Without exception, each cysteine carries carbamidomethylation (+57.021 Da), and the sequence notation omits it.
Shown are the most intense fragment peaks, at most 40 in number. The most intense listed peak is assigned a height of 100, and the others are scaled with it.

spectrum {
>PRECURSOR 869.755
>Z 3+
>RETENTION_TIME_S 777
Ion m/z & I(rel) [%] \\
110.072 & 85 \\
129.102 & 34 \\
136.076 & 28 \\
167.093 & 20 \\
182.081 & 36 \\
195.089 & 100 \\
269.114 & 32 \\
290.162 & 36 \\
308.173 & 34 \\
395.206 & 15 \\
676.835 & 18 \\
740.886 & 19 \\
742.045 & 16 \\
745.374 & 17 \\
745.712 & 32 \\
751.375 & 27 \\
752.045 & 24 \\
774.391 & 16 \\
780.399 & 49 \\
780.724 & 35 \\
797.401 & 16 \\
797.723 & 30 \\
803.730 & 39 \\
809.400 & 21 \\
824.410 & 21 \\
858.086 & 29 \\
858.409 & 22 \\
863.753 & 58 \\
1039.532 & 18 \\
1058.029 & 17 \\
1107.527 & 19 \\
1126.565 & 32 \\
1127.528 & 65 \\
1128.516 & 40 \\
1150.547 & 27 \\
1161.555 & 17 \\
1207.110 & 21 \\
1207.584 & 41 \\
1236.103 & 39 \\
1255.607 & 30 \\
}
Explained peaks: {"110.072": "imm(H)", "136.076": "imm(Y)", "167.093": "a2", "182.081": "y1", "195.089": "b2", "269.114": "y2", "290.162": "b3-H2O", "308.173": "b3", "395.206": "b4", "676.835": "b14++", "740.886": "b15++", "780.399": "b7", "863.753": "p-H2O+++", "1126.565": "b23++", "1127.528": "y11", "1128.516": "y11 isotope", "1150.547": "y23++", "1161.555": "b24-NH3++", "1207.110": "y24++", "1207.584": "b13-NH3", "1255.607": "y12"}
Candidates, best first: {"HGLSKEQASASGAQKGRTQGGSQSSY": 0.90}
Mods: none | Bond coverage: 9 of 25 | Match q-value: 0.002 | From protein: Semenogelin-2 (SEMG2, Q02383) | Species: Homo sapiens | Neutral mass: 2606.243 Da | Cleavage: one end was not made by the enzyme | Order taken from the database: H1-G2, K5-Q7, A8-Q14, G16-Q23

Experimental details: Biological source: Homo sapiens. Recorded for this sample: material: sperm; extract: acid-extracted protamines, gel bands of protamine 1 and 2. Proteins were digested with chymotrypsin. The peptides were measured on Orbitrap Fusion Lumos.